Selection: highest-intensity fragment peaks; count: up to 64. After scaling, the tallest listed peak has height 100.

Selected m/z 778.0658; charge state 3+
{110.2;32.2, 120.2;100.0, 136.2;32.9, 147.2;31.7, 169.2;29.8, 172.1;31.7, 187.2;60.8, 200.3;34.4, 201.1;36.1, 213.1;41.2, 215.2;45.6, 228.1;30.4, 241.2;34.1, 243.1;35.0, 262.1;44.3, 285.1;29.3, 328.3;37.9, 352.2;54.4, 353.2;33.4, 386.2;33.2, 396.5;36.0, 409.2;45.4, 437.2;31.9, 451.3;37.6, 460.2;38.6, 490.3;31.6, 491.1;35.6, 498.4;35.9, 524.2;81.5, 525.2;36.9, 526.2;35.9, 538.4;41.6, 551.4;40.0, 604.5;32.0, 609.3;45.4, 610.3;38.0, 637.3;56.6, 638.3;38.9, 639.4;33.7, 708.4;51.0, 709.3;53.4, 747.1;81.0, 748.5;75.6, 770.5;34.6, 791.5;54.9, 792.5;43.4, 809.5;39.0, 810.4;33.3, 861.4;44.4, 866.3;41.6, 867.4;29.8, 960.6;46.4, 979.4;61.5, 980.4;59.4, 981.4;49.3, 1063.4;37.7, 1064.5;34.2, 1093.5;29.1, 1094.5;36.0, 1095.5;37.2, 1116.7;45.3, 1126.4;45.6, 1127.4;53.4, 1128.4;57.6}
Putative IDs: {"TIHVSAVTLGNIFNDIIDM[+15.9949]DK": "99%"}
PTMs: oxidation on M19 | Formula: C102H166N26O34S | Calculated mass: 2331.1780 Da | Mass error: -1.1 ppm | Bond coverage: 14 of 20 | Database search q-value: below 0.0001 | Order not fixed by the main ion series: T1-I2, S5-A6, L9-G10, N11-I12, N14-I16
Explained peaks: 110.2 (immonium H), 120.2 (immonium F), 147.2 (y1+), 187.2 (a2+), 215.2 (b2+), 262.1 (y2+), 352.2 (b3+), 409.2 (y3+), 451.3 (b4+), 490.3 (b10++), 524.2 (y4+), 525.2 (y4+ isotope), 609.3 (b6+), 637.3 (y5+), 708.4 (b7+), 809.5 (b8+), 979.4 (y8+), 1093.5 (b11+ or b20++), 1126.4 (y9+)

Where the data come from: Recorded for this sample: organism: Salmonella enterica serovar Typhimurium; material: cells; medium: M9CA medium with glucose. Protease for the digest: trypsin. Mass spectrometer: Orbitrap Fusion Lumos. Fragment m/z values are accurate only to about 0.5.